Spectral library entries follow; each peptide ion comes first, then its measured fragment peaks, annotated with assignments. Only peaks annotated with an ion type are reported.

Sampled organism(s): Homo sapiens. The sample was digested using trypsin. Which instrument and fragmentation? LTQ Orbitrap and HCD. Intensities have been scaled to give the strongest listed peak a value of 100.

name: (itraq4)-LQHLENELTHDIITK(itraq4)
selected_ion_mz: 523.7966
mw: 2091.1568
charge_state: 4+
# ProductMz,Intensity,assignment
110.071,38,imm H
145.108,24,tag ion
230.199,5,a1
258.193,6,b1
291.215,100,y1
383.223,7,b5++
386.252,12,b2
392.262,59,y2
435.761,6,y6++
440.243,8,b6++
492.250,8,b11+++
492.586,13,b11+++ 13C
495.315,16,a3
504.764,11,b7++
505.346,38,y3
602.827,7,b9-H2O++
618.430,12,y4
733.456,5,y5
$$$$
Confidence in the match: very strong